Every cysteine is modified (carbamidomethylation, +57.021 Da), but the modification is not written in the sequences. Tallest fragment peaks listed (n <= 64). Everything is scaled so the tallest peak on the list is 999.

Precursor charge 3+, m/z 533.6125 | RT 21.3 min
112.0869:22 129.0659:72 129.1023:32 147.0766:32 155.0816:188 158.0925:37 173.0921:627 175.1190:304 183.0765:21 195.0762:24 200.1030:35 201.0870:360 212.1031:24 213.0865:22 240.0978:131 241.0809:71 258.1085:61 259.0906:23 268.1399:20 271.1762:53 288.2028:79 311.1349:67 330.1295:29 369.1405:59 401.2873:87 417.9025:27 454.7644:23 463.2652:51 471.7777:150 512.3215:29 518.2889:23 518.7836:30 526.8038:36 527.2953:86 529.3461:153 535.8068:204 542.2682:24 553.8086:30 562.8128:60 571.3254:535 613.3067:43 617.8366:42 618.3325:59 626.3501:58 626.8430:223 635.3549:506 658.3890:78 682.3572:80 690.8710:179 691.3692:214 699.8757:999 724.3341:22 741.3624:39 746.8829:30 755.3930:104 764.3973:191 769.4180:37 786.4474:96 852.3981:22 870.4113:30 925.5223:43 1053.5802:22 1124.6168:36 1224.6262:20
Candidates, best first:
- AEEQAQRQEQLLR [99%]
Mods: none
Elemental formula: C65H111N23O24
Calculated mass: 1597.8172 Da
Error: -1.0 ppm
Residues whose order the peaks leave open: none
Peak labels: 112.09 = immonium R-17, 158.09 = y1-17, 173.09 = a2, 175.12 = y1, 183.08 = b2-18, 200.10 = int. QA, 201.09 = b2, 240.10 = int. EQ-18, 241.08 = int. EE-18, 258.11 = int. EQ, 259.09 = int. EE, 271.18 = y2-17, 288.20 = y2, 330.13 = b3, 401.29 = y3, 463.27 = y7-17^2+, 471.78 = y7^2+, 512.32 = y4-17, 526.80 = y8-18^2+, 527.30 = y8-17^2+, 529.35 = y4, 535.81 = y8^2+, 542.27 = int. QRQE, 562.81 = y9-17^2+, 571.33 = y9^2+, 626.35 = y10-18^2+, 626.84 = y10-17^2+, 635.35 = y10^2+, 658.39 = y5, 690.87 = y11-18^2+, 691.37 = y11-17^2+, 699.88 = y11^2+, 755.39 = y12-18^2+, 764.40 = y12^2+, 769.42 = y6-17, 786.45 = y6, 925.52 = y7-17, 1053.58 = y8-17, 1124.62 = y9-17

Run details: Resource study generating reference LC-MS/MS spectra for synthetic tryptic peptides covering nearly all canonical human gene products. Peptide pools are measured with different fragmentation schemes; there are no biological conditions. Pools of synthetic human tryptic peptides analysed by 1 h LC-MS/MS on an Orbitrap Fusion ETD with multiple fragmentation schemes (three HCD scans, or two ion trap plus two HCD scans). Experimental condition: run type: standard. Note that fragmentation was by HCD. The peptides are synthetic standards.